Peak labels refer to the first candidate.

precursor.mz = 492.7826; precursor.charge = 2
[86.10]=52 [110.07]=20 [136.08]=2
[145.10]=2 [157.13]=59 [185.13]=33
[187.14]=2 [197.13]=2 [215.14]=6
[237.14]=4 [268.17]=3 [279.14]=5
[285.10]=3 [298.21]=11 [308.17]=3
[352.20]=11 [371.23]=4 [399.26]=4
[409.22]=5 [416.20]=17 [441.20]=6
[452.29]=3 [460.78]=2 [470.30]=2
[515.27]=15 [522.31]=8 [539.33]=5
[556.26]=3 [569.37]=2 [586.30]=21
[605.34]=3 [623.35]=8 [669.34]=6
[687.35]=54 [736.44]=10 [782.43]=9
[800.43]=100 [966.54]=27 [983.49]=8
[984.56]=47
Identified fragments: [(279.14, "y2"), (416.20, "y3"), (515.27, "y4"), (586.30, "y5"), (687.35, "y6"), (800.43, "y7"), (185.13, "b2"), (298.21, "b3"), (399.26, "b4"), (470.30, "b5"), (569.37, "b6"), (215.14, "y2-CH4SO"), (352.20, "y3-CH4SO"), (522.31, "y5-CH4SO"), (623.35, "y6-CH4SO"), (669.34, "y6-H2O"), (736.44, "y7-CH4SO"), (782.43, "y7-H2O"), (452.29, "b5-H2O"), (157.13, "a2"), (460.78, "precursor-CH4SO(2+)"), (984.56, "precursor"), (237.14, "VH internal"), (285.10, "HM[Oxidation] internal"), (308.17, "AVH internal"), (409.22, "TAVH internal"), (86.10, "immonium L/I"), (110.07, "immonium H")]
Candidate: AILTAVHM[Oxidation]I [99%]
Modifications: oxidation on M8; Explained intensity: 88%; Bonds covered: 6 of 8; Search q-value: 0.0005; Protein's organism: Homo sapiens; Precursor neutral mass: 983.551 Da; Order not shown by the fragments: A1-I2, M8-I9

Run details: Biological source: Homo sapiens. Recorded for this sample: run type: fraction series; strain: SK-N-MC expressing HLA-A*02:01; material: cells; health: Ewing sarcoma; treatment: untreated; extract: HLA class I peptides (bb7.2 immunoprecipitation); fraction: 8. Digestion: none; peptides measured without protease treatment. Data were collected on Orbitrap Fusion.